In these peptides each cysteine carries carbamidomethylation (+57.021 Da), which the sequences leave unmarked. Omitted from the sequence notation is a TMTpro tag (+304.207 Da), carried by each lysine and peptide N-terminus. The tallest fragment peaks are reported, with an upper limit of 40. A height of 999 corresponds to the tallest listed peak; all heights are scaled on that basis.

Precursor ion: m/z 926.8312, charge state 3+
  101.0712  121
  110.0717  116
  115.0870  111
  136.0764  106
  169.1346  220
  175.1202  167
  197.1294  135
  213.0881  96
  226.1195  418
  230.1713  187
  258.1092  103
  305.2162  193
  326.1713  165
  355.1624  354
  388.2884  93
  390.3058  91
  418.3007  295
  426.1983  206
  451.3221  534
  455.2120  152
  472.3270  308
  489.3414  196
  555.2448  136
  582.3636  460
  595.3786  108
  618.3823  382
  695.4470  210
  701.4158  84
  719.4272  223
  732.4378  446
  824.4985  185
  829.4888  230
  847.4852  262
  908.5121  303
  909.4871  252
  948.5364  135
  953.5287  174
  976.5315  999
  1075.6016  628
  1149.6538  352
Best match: LAETQEVPQEAEPVEELMK (prob. 0.99)
Modifications: only the fixed ones | Molecular formula: C109[13C]14H202N24[15N]4O41S | Calculated monoisotopic mass: 2777.4654 Da | From protein: A-kinase anchor protein 12 (Akap12, Q9WTQ5) | Protein's organism: Mus musculus | Residues whose order the peaks leave open: P8-E12, P13-V14
Fragment matches: 451.3221 [y(1)], 582.3636 [y(2)], 695.4470 [y(3)], 824.4985 [y(4)], 953.5287 [y(5)], 1149.6538 [y(7)], 418.3007 [b(1)], 489.3414 [b(2)], 618.3823 [b(3)], 719.4272 [b(4)], 847.4852 [b(5)], 976.5315 [b(6)], 1075.6016 [b(7)], 701.4158 [b(4)-H2O], 390.3058 [a(1)], 948.5364 [a(6)], 169.1346 [int. VP-CO], 197.1294 [int. VP], 226.1195 [int. PQ], 258.1092 [int. QE], 326.1713 [int. EVP], 355.1624 [int. PQE], 426.1983 [int. PQEA], 555.2448 [int. PQEAE], 101.0712 [imm. Q], 305.2162 [whole tag]

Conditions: Organism(s): Mus musculus. Sample conditions: material: medial prefrontal cortex. The protease here was trypsin. The mass spectrometer was Orbitrap Fusion Lumos.